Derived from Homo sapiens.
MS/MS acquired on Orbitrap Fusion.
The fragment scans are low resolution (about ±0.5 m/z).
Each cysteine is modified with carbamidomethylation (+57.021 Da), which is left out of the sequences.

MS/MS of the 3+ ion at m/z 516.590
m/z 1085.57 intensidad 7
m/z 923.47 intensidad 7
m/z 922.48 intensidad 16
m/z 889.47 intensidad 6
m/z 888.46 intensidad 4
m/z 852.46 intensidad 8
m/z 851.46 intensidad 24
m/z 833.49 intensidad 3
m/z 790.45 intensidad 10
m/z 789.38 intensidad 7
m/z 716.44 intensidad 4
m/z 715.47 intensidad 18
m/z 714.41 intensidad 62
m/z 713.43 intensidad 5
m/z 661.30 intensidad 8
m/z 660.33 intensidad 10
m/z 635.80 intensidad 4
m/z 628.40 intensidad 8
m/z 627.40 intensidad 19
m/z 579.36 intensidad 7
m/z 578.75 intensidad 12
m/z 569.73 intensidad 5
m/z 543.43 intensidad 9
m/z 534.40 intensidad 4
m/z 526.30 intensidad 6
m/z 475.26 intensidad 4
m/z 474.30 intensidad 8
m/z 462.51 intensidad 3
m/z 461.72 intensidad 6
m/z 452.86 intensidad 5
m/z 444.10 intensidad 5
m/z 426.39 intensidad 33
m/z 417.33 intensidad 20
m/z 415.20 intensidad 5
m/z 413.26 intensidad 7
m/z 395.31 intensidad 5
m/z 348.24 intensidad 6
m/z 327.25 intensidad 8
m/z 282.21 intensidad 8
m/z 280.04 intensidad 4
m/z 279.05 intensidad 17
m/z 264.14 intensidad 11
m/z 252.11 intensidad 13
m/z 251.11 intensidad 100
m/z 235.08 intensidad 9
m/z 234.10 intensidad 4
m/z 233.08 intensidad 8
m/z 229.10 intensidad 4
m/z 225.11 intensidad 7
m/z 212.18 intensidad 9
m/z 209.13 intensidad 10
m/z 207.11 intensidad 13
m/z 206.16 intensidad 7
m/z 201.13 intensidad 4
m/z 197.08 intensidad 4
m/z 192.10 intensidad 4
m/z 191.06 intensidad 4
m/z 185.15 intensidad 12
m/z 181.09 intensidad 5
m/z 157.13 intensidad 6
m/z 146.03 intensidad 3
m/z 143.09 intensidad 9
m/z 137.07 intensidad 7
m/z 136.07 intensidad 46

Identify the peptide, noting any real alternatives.
DYIAYAHSTIMPR(+10.01), 99%

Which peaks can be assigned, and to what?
{"136.07": "Y immonium", "185.15": "y1", "207.11": "y3^2", "251.11": "a2", "264.14": "y2-H2O", "279.05": "b2", "282.21": "y2", "395.31": "y3-H2O", "413.26": "y3", "426.39": "y7^2", "526.30": "y4", "543.43": "y9^2", "578.75": "y10^2", "627.40": "y5", "628.40": "y5 M+1", "714.41": "y6", "715.47": "y6 M+1", "833.49": "y7-H2O", "851.46": "y7", "852.46": "y7 M+1", "922.48": "y8", "923.47": "y8 M+1", "1085.57": "y9"}

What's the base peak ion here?
The ion at m/z 251.11 is a2, corresponding to the first 2 residues (DY), charge 1+, minus CO.

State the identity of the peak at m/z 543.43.
The peak at m/z 543.43 is y9^2: the last 9 residues (YAHSTIMPR), charge 2+.